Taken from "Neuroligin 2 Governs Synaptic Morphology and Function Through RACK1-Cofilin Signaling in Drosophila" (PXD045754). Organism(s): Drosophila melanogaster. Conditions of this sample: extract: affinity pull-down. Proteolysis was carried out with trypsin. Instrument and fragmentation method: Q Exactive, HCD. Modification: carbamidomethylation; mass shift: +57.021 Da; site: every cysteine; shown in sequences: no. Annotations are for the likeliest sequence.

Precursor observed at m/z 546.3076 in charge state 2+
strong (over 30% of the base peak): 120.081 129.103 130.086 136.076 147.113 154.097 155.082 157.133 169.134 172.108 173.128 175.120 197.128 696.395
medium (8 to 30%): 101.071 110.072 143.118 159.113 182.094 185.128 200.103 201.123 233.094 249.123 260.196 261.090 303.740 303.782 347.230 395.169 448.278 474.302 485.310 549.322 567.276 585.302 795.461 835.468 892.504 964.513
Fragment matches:
mz,ion
147.113,y1
260.196,y2
347.230,y3
448.278,y4
549.322,y5
696.395,y6
795.461,y7
892.504,y8
200.103,b2
129.103,y1-H2O
130.086,y1-NH3
182.094,b2-H2O
101.071,a1
172.108,a2
120.081,imm. F
Candidates, best first:
* QAPVFTTSLK [0.99]
Mods: none | Calculated mass: 1090.6023 Da | Bond coverage: 8 of 9 | From protein: Titin (sls, Q9I7U4) | Residues: 1556-1565 | Organism: Drosophila melanogaster | Observed mass: 1090.601 Da | Order not shown by the fragments: Q1-A2